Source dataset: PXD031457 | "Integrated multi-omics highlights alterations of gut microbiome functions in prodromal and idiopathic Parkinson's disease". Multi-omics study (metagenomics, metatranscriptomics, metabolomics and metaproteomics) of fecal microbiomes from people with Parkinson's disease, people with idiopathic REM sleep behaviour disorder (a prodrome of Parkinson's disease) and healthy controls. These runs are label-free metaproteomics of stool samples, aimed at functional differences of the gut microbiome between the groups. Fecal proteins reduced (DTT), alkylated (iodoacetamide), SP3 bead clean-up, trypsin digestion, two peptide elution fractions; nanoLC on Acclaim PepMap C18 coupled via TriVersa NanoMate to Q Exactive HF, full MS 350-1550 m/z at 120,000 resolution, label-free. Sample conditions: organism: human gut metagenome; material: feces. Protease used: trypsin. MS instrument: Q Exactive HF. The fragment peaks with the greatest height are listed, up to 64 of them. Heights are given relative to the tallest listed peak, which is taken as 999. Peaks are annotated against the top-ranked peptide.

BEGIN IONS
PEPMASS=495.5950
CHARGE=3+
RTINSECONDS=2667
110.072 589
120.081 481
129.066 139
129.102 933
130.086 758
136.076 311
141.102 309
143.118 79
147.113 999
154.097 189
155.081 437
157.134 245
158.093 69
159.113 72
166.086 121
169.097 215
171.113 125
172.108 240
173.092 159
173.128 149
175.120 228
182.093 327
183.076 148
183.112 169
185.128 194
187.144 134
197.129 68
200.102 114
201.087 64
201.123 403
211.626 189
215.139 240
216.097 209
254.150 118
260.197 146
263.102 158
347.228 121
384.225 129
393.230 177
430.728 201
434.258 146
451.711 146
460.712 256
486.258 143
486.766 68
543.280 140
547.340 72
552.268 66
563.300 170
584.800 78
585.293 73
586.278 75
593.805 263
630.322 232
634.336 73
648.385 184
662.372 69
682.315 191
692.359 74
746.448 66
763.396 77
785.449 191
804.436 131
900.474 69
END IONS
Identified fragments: y1 +K = 147.113, y2 +I = 260.197, y3 +S = 347.228, y4 +S = 434.258, y5 +I = 547.340, y6 +T = 648.385, y7 +H = 785.449, y7++ = 393.230, y8 +D = 900.474, y9++ +A = 486.258, y10++ +N = 543.280, y11++ +T = 593.805, b2 +QA = 200.102, b6 = 585.293, y1-H2O = 129.102, y1-NH3 = 130.086, y7-H2O++ = 384.225, y11-H2O++ = 584.800, y12-H2O++ = 634.336, b2-H2O = 182.093, b2-NH3 = 183.076, b7-H2O = 682.315, b9-H2O++ = 460.712, a2 = 172.108, internal-AV-CO = 143.118, internal-AV = 171.113, internal-VT-CO = 173.128, internal-VT-H2O = 183.112, internal-TI-CO = 187.144, internal-TI-H2O = 197.129, internal-VT = 201.123, internal-TI = 215.139, internal-TN = 216.097, imm. H = 110.072
Best match: QAVTNADHTISSIK
Match confidence: almost certain
Other possibilities: nothing close
Error: +0.1 ppm
Explained intensity: 62%
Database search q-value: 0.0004
Order not shown by the fragments: Q1-A2